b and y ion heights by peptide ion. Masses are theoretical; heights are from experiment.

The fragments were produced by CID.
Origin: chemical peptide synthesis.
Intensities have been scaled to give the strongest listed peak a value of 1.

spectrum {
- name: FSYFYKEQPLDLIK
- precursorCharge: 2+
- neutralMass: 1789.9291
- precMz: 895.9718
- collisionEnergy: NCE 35
# Product m/z, I, assignment
260.197, 0.04, y2
373.281, 0.27, y3
398.171, 0.16, b3
413.755, 0.02, y7^2
483.224, 0.01, b7^2
488.308, 0.13, y4
542.324, 0.05, y9^2
545.239, 0.11, b4
601.392, 0.03, y5
623.856, 0.10, y10^2
697.390, 0.31, y11^2
698.445, 1.00, y6
708.303, 0.12, b5
709.835, 0.25, b11^2
766.377, 0.21, b12^2
778.922, 0.51, y12^2
822.919, 0.23, b13^2
826.503, 0.23, y7
836.398, 0.10, b6
955.546, 0.87, y8
965.440, 0.29, b7
1083.641, 0.81, y9
1093.499, 0.58, b8
1190.552, 0.01, b9
1246.704, 0.63, y10
1303.636, 0.10, b10
1393.773, 0.16, y11
1418.663, 0.34, b11
1531.747, 0.16, b12
1556.836, 0.03, y12
1644.831, 0.18, b13
}

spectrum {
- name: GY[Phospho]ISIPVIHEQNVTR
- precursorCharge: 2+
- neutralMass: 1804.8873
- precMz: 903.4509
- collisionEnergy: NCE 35
# Product m/z, I, assignment
301.058, 0.08, b2
375.235, 0.02, y3
414.142, 0.07, b3
442.223, 0.03, y7^2
489.278, 0.04, y4
498.765, 0.02, y8^2
501.174, 0.08, b4
548.299, 0.01, y9^2
596.825, 0.15, y10^2
614.259, 0.06, b5
617.337, 0.06, y5
653.367, 0.02, y11^2
659.316, 0.02, b11^2
696.883, 0.09, y12^2
711.311, 0.02, b6
716.337, 0.03, b12^2
746.379, 0.07, y6
753.425, 0.05, y13^2
765.871, 0.03, b13^2
810.380, 0.04, b7
816.395, 0.02, b14^2
874.940, 0.48, y14^2
883.438, 0.20, y7
923.464, 0.01, b8
996.522, 0.09, y8
1060.523, 0.04, b9
1095.591, 0.04, y9
1189.565, 0.03, b10
1192.643, 1.00, y10
1305.727, 0.02, y11
1317.624, 0.02, b11
1392.759, 0.03, y12
1530.735, 0.03, b13
1631.783, 0.01, b14
}

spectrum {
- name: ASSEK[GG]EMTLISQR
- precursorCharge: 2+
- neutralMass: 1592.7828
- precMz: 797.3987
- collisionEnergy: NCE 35
# Product m/z, I, assignment
303.178, 0.06, y2
359.216, 0.01, y6^2
373.669, 0.02, b6^2
375.151, 0.04, b4
390.210, 1.00, y3
489.258, 0.01, y8^2
503.294, 0.66, y4
546.255, 0.01, b9^2
610.327, 0.30, y9^2
616.378, 0.40, y5
617.289, 0.28, b5
646.314, 0.06, b11^2
674.848, 0.10, y10^2
710.343, 0.03, b12^2
717.425, 0.53, y6
718.364, 0.56, y11^2
746.332, 0.26, b6
761.880, 0.09, y12^2
848.466, 0.43, y7
877.372, 0.21, b7
977.508, 0.55, y8
978.420, 0.35, b8
1091.504, 0.30, b9
1204.588, 0.73, b10
1219.646, 0.13, y9
1291.620, 0.06, b11
1348.689, 0.01, y10
1419.678, 0.06, b12
}

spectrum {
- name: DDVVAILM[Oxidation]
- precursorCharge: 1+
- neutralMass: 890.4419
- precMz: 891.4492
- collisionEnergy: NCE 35
# Product m/z, I, assignment
279.137, 0.04, y2
330.130, 0.02, b3
392.221, 0.09, y3
429.198, 0.04, b4
463.258, 0.15, y4
500.235, 0.29, b5
562.327, 0.08, y5
613.319, 1.00, b6
661.395, 0.02, y6
726.403, 0.83, b7
}

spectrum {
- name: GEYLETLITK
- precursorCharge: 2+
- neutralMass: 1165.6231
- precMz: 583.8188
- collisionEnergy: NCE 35
# Product m/z, I, assignment
187.071, 0.08, b2
248.160, 0.13, y2
350.135, 0.24, b3
361.245, 0.16, y3
409.255, 0.02, y7^2
463.219, 0.21, b4
474.329, 0.15, y4
490.787, 0.50, y8^2
555.308, 1.00, y9^2
575.376, 0.55, y5
592.261, 0.05, b5
693.309, 0.10, b6
704.419, 0.51, y6
806.393, 0.14, b7
817.503, 0.30, y7
919.477, 0.21, b8
980.566, 0.36, y8
1020.525, 0.10, b9
}

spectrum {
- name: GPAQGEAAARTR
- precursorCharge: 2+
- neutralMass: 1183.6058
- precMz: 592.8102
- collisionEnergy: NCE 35
# Product m/z, I, assignment
175.119, 0.07, y1
226.119, 0.12, b3
276.167, 0.20, y2
323.193, 0.16, y6^2
354.177, 0.15, b4
387.714, 0.08, y7^2
411.199, 0.03, b5
416.225, 0.24, y8^2
432.268, 0.06, y3
480.254, 0.41, y9^2
503.305, 0.19, y4
505.754, 0.04, b11^2
515.773, 0.53, y10^2
540.241, 0.17, b6
564.299, 0.24, y11^2
574.342, 1.00, y5
611.278, 0.12, b7
645.379, 0.55, y6
682.315, 0.07, b8
753.353, 0.04, b9
774.422, 0.08, y7
831.443, 0.25, y8
909.454, 0.15, b10
959.502, 0.04, y9
1010.501, 0.28, b11
1030.539, 0.05, y10
}

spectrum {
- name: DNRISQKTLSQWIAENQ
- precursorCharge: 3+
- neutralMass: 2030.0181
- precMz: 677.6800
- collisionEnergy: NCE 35
# Product m/z, I, assignment
261.119, 0.08, y2
386.178, 0.02, b3
390.162, 0.04, y3
461.199, 0.15, y4
472.251, 0.01, b8^2
499.262, 0.04, b4
528.793, 0.10, b9^2
572.309, 0.04, b10^2
574.283, 0.05, y5
586.294, 0.03, b5
636.339, 0.09, b11^2
659.344, 0.05, y11^2
714.353, 0.06, b6
729.378, 0.18, b12^2
760.362, 0.05, y6
785.920, 1.00, b13^2
821.439, 0.49, b14^2
823.431, 0.01, y14^2
885.960, 0.99, b15^2
888.421, 0.03, y7
901.481, 0.02, y15^2
943.496, 0.56, b8
958.503, 0.02, y16^2
975.453, 0.03, y8
}